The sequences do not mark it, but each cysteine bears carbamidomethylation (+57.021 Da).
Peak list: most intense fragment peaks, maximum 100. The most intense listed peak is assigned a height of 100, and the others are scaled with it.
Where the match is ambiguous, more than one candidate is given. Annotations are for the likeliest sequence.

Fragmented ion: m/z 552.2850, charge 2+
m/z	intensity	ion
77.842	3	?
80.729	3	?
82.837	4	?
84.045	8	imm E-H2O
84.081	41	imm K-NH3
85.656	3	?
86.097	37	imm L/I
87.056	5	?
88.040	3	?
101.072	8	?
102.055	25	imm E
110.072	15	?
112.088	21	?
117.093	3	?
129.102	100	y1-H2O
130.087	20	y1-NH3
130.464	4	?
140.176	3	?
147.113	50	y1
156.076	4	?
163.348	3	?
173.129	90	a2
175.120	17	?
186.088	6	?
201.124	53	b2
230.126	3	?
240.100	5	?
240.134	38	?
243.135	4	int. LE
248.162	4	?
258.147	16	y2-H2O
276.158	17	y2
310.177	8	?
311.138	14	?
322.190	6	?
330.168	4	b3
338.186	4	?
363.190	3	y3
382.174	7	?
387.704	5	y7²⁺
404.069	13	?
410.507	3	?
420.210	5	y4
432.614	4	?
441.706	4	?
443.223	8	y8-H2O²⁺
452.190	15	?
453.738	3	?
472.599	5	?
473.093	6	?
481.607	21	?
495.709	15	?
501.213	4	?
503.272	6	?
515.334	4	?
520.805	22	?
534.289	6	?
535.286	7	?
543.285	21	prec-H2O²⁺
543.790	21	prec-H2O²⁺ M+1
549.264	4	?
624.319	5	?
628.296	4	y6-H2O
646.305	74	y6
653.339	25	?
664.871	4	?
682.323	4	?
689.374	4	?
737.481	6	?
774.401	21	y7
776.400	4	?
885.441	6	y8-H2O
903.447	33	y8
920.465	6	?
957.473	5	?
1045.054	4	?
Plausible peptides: {"SLEKPEGSEK": "high, 99%"}
Formula: C46H78N12O19; Calculated monoisotopic mass: 1102.5506 Da; Share of listed intensity explained: 62%; Backbone bonds with an ion: 7 of 9; Species: Homo sapiens; Residues whose order the peaks leave open: S1-L2, P5-E6

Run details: Sample from Homo sapiens. Conditions of this sample: material: glioblastoma cell line cells. Fragmentation: HCD.